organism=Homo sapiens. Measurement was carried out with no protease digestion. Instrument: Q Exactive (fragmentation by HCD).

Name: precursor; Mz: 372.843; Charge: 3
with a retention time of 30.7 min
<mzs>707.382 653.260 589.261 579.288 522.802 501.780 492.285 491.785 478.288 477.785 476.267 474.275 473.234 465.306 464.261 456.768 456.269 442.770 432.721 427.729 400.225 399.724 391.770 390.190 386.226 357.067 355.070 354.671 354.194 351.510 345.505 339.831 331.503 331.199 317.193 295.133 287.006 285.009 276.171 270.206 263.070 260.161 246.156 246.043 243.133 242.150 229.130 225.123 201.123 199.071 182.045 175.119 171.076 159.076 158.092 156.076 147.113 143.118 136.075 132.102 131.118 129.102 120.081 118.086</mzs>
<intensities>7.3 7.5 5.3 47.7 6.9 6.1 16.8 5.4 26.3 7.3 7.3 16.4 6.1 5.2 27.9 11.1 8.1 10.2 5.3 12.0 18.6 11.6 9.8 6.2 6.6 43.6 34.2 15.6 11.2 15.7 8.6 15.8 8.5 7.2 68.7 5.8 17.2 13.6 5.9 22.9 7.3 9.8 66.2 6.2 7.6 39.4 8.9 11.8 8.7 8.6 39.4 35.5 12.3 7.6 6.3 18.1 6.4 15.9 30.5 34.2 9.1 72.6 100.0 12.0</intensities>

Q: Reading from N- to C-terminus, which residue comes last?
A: The residue is arginine (R).

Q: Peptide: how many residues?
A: Peptide length = 9 residues.

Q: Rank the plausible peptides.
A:
1. DM[+15.9949]FKDFAAR (very strong)

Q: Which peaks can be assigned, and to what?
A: 120.08 (Imm-F); 158.09 (y1-17); 175.12 (y1); 199.07 (b2-64); 229.13 (y2-17); 246.16 (y2); 263.07 (b2); 317.19 (y3); 351.51 (parent-64^3+); 354.19 (y6^2+); 427.73 (y7^2+); 464.26 (y4); 579.29 (y5); 589.26 (b5-64); 653.26 (b5); 707.38 (y6)

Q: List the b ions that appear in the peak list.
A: b2 and b5.

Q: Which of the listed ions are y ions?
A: y1, y2, y3, y4, y5, y6 and y7.